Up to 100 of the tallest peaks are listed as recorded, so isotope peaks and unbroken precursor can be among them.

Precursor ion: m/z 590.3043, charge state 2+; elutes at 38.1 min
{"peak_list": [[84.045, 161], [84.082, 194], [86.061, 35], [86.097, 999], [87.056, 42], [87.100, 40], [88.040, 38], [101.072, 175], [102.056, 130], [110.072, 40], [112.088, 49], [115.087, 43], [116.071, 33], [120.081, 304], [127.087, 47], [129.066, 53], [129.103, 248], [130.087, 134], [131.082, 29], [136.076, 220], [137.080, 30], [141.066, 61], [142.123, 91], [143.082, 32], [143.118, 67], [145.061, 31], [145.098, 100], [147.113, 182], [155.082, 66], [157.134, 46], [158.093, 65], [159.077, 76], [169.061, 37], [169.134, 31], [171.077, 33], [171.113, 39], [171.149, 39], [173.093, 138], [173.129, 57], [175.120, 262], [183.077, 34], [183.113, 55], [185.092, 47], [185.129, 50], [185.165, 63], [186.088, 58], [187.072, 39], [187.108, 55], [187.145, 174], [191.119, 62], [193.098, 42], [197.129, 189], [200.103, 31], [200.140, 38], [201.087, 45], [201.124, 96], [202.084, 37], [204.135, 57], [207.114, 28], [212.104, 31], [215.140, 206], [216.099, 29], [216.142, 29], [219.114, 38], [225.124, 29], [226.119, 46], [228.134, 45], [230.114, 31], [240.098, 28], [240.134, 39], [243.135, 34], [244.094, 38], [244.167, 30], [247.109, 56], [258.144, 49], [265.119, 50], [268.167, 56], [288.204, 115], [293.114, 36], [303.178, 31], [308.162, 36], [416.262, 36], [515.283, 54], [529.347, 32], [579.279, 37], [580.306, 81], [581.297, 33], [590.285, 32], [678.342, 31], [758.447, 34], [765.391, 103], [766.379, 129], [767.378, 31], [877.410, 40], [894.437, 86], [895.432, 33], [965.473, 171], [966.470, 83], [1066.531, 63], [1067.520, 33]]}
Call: ITAQGQ[Deamidated]YELR
Estimated confidence: 0.98
PTMs: deamidation on Q6
Formula: C51H82N14O18
Calculated mass: 1178.5932 Da
Error: +0.8 ppm
Explained intensity: 46%
Protein's organism: Homo sapiens
Order not shown by the fragments: G5-Q6, Y7-E8
Explained peaks: imm. E-H2O (84.045), imm. L/I (86.097), imm. L/I iso1 (87.100), imm. Q (101.072), imm. E (102.056), imm. R-NH3 (112.088), imm. Y (136.076), imm. Y iso1 (137.080), y1-NH3 (158.093), y1 (175.120), a2 (187.145), b2-H2O (197.129), b2 (215.140), b2 iso1 (216.142), b3-H2O (268.167), y2 (288.204), y4 (580.306), precursor-H2O++ (581.297), y6 (766.379), y6 iso1 (767.378), y7-NH3 (877.410), y7 (894.437), y7 iso1 (895.432), y8 (965.473), y8 iso1 (966.470), y9 (1066.531)

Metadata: The sample comes from Homo sapiens. The study builds a deep protein sequence database for metastatic melanoma lymph node metastases in search of biomarkers. This dataset holds four patient metastases analysed with an offline strong cation exchange (SCX) step before LC-MS/MS, with each salt-step fraction injected in technical replicate. A sister dataset analysed ten metastases without fractionation. Sample conditions: material: lymph node metastasis tissue; clinical group: metastatic melanoma; extract: tryptic peptides, SCX fractionated; method: nano-LC C18, Q Exactive top10 DDA; fraction: SCX fraction 40 mM KCl. Protease for the digest: trypsin. Fragmentation mode: HCD.